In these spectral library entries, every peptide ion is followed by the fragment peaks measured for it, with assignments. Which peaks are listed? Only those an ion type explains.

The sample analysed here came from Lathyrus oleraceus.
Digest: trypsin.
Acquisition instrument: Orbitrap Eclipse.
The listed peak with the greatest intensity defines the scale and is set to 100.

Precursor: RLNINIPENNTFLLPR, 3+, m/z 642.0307
* 120.081;29 immonium F
* 175.119;15 y1
* 183.149;20 int IP-CO
* 199.107;11 int PE-CO
* 211.144;13 int IP
* 227.103;17 int PE
* 272.172;25 y2
* 384.236;13 b3
* 385.257;20 y3
* 497.322;21 b4
* 498.341;31 y4
* 591.818;12 y10-H2O++
* 592.310;14 y10-NH3++
* 600.824;21 y10++
* 611.364;98 b5
* 645.410;52 y5
* 696.454;80 a6
* 724.448;100 b6
* 746.458;28 y6
* 860.507;16 y7
* 950.543;19 b8
* 974.541;30 y8
* 1064.586;10 b9
* 1103.581;17 y9
* 1183.613;26 y10-NH3
* 1200.641;57 y10
Assignment confidence: 99%

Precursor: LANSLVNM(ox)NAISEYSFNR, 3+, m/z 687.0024
* 120.081;4 immonium F
* 136.076;11 immonium Y
* 157.134;9 a2
* 173.129;5 int SL-CO
* 175.119;7 y1
* 185.129;5 b2
* 201.124;5 int SL
* 262.086;8 int NM(ox)
* 299.172;5 b3
* 376.129;7 int NM(ox)N
* 436.232;7 y3
* 447.166;10 int NM(ox)NA
* 499.288;5 b5
* 523.263;26 y4
* 598.356;6 b6
* 815.374;18 y6
* 859.432;4 b8
* 902.403;100 y7
* 973.475;5 b9
* 1015.485;37 y8
* 1027.480;6 b10-NH3
* 1044.510;10 b10
* 1086.513;4 y9
Assignment confidence: 99%

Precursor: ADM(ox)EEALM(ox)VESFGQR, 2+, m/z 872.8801
* 175.119;28 y1
* 334.107;49 b3
* 360.199;48 y3
* 392.113;21 int DM(ox)E
* 406.128;32 int M(ox)EE
* 463.150;29 b4
* 507.268;31 y4
* 528.195;20 b5-CH4SO
* 574.183;19 b5-H2O
* 592.193;36 b5
* 594.301;93 y5
* 599.234;19 b6-CH4SO
* 663.230;30 b6
* 723.344;100 y6
* 776.313;18 b7
* 822.412;92 y7
* 905.448;72 y8-CH4SO
* 906.452;77 y8-CH4SO 13C
* 969.448;84 y8
* 1018.533;58 y9-CH4SO
* 1082.533;58 y9
* 1089.572;49 y10-CH4SO
* 1153.568;50 y10
* 1218.612;24 y11-CH4SO
Assignment confidence: 99%